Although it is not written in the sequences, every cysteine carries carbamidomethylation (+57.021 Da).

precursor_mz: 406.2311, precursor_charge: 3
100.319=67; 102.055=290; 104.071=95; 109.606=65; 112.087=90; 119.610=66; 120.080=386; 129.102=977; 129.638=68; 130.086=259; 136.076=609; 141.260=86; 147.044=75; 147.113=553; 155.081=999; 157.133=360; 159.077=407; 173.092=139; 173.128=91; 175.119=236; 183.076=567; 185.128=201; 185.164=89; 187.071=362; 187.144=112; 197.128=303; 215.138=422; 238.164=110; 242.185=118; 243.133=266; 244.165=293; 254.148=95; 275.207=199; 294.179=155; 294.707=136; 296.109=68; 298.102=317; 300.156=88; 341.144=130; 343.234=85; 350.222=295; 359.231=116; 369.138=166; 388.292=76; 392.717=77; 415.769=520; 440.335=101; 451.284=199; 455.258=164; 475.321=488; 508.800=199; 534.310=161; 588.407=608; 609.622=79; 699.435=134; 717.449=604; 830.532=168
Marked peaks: 102.055 [a1+], 129.102 [y1-H2O+], 130.086 [y1-NH3+], 147.113 [y1+], 157.133 [int AL-CO], 159.077 [int AD-CO], 173.092 [a2+], 183.076 [b2-H2O+], 185.128 [int AL], 187.071 [int AD], 215.138 [int LE-CO], 238.164 [y4++], 242.185 [int LK], 243.133 [int LE], 275.207 [y2+], 294.707 [y5++], 298.102 [b3-H2O+], 300.156 [int DAL], 350.222 [y6-H2O++], 359.231 [y6++], 369.138 [b4-H2O+], 388.292 [y3+], 415.769 [y7++], 451.284 [y8++], 475.321 [y4+], 508.800 [y9++], 588.407 [y5+], 699.435 [y6-H2O+], 717.449 [y6+], 830.532 [y7+]
Plausible peptides:
  EADALELSLKK, secure
Mods: none
Chemical formula: C53H93N13O19
Calculated monoisotopic mass: 1215.6711 Da
Mass error: +0.3 ppm
Matched intensity: 66%
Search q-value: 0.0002

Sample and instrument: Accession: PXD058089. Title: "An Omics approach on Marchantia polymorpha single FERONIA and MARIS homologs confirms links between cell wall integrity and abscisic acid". Taxonomy: Marchantia polymorpha. Digestion of the proteins employed trypsin. Acquisition: HCD on Q Exactive Plus.